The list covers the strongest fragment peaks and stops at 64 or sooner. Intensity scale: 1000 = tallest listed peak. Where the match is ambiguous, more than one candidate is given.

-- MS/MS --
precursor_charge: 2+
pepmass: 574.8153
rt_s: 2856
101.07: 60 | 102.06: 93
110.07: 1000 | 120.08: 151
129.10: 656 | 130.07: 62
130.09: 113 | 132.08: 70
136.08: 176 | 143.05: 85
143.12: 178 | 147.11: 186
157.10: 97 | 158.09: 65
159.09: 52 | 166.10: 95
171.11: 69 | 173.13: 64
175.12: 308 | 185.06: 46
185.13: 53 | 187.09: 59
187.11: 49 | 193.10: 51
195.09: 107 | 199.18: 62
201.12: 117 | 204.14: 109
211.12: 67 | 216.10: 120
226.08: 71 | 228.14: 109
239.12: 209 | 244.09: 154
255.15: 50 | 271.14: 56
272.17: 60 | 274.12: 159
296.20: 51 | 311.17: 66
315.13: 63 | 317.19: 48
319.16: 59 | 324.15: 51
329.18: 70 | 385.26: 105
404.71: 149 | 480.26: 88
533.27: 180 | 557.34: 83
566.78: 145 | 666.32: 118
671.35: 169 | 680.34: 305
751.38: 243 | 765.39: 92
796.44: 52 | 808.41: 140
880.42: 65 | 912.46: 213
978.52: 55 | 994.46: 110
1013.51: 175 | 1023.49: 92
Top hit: AVGIHGNDIPR [99%]
Modified residues: none
Molecular formula: C49H81N17O15
Bonds covered: 7 of 10
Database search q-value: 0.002
Neutral mass: 1147.616 Da
Specificity: one end was not made by the enzyme
What each peak is: 110.07 H immonium, 143.12 a2, 158.09 y1-17, 171.11 b2, 175.12 y1, 228.14 b3, 255.15 y2-17, 272.17 y2, 385.26 y3, 404.71 y7^2, 671.35 y6, 808.41 y7, 978.52 y9

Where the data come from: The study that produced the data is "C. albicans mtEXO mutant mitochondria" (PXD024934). Sample from Candida albicans. The sample: material: isolated mitochondria; extract: FASP trypsin digest. The protease used was trypsin. MS2 spectra: HCD, acquired on LTQ Orbitrap Elite.